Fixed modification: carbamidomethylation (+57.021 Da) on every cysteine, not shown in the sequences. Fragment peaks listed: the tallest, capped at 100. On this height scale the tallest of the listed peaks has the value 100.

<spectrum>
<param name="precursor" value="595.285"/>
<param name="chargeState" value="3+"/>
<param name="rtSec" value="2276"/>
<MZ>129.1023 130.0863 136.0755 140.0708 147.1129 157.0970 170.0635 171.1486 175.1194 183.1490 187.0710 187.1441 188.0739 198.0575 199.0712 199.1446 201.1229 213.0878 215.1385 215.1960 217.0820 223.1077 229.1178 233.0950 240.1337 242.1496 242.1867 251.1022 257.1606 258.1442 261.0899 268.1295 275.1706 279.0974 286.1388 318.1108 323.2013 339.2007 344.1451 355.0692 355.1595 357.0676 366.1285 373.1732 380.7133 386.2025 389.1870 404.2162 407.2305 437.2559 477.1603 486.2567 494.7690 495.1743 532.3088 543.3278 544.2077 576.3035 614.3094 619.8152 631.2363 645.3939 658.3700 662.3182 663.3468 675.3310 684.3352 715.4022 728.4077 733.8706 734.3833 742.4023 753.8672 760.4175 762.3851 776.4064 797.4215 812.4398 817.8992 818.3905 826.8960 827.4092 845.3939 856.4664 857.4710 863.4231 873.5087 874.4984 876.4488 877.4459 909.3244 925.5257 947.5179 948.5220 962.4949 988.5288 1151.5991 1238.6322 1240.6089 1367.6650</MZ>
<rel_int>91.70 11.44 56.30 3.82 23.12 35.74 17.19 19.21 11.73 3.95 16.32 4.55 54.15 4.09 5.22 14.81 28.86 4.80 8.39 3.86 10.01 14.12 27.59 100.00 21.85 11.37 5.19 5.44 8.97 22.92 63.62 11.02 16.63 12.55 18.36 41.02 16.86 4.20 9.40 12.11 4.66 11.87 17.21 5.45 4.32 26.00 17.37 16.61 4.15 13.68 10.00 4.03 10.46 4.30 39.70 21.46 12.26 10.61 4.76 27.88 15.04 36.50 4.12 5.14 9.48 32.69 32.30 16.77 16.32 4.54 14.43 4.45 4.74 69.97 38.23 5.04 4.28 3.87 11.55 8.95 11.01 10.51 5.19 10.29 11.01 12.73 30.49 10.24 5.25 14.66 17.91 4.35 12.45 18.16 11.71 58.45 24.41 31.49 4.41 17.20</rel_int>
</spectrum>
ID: MEGVESYDIDIKEQK [very strong]
Calculated mass: 1782.8346 Da; Share of listed intensity explained: 71%; Order taken from the database: none
Marked peaks: 147.1129 is y1; 275.1706 is y2; 404.2162 is y3; 532.3088 is y4; 645.3939 is y5; 323.2013 is y5^2; 760.4175 is y6; 380.7133 is y6^2; 873.5087 is y7; 437.2559 is y7^2; 988.5288 is y8; 494.7690 is y8^2; 1151.5991 is y9; 576.3035 is y9^2; 1238.6322 is y10; 619.8152 is y10^2; 1367.6650 is y11; 684.3352 is y11^2; 733.8706 is y12^2; 762.3851 is y13^2; 826.8960 is y14^2; 261.0899 is b2; 318.1108 is b3; 129.1023 is y1-H2O; 130.0863 is y1-NH3; 257.1606 is y2-H2O; 258.1442 is y2-NH3; 386.2025 is y3-H2O; 742.4023 is y6-H2O; 856.4664 is y7-NH3; 486.2567 is y8-NH3^2; 675.3310 is y11-H2O^2; 753.8672 is y13-NH3^2; 817.8992 is y14-H2O^2; 818.3905 is y14-NH3^2; 233.0950 is a2; 157.0970 is GV internal; 187.0710 is EG internal; 199.0712 is ES-H2O internal; 201.1229 is VE-CO internal; 217.0820 is ES internal; 223.1077 is SY-CO internal; 229.1178 is VE internal; 242.1867 is IK internal; 251.1022 is SY internal; 268.1295 is EGV-H2O internal; 279.0974 is YD internal; 286.1388 is EGV internal; 344.1451 is DID internal; 366.1285 is SYD internal; 373.1732 is GVES internal; 495.1743 is ESYD internal; 136.0755 is Imm-Y; 857.4710 is y7-NH3 isotope

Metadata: enzyme=trypsin. The mass spectrometer was Q Exactive HF.